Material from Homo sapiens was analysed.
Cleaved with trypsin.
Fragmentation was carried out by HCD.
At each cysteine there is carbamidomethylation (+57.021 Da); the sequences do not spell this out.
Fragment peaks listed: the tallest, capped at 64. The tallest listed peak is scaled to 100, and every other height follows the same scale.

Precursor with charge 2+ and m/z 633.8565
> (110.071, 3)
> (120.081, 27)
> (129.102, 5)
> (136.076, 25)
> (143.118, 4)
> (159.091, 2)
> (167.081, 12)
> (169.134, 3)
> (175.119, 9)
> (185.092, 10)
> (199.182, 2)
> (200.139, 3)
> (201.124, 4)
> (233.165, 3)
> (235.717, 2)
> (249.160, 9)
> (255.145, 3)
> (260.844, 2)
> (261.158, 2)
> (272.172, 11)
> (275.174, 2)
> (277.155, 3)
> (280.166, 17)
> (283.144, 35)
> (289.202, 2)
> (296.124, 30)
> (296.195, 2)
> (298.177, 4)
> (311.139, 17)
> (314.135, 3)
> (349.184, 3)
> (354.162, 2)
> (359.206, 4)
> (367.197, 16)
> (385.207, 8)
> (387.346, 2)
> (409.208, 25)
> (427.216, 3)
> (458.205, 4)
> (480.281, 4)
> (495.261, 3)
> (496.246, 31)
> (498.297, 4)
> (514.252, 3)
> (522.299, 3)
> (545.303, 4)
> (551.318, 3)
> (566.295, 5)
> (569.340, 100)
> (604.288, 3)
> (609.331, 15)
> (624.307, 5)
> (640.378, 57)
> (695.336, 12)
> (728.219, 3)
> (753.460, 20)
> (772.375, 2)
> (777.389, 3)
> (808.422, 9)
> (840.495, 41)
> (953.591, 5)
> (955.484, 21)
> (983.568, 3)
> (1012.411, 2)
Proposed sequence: [Acetyl]-SPSLSLAPLSPR
Confidence in the match: near certain, 99%
Monoisotopic mass: 1265.6980 Da
Error: +0.4 ppm
Intensity explained: 61%
Bond coverage: 8 of 11
Order not fixed by the main ion series: S1-S3, P8-L9
Ions assigned:
569.340  y5
640.378  y6
840.495  y8
496.246  b5-H2O
296.124  b3-H2O
409.208  b4-H2O
753.460  y7
280.166  int. PSL-H2O
609.331  b6-H2O
167.081  int. PS-H2O
272.172  y2
185.092  int. PS
175.119  y1
385.207  int. PSLS
498.297  int. PSLSL
298.177  int. PSL
201.124  int. SL
359.206  y3
255.145  y2-NH3
427.216  b4
514.252  b5
314.135  b3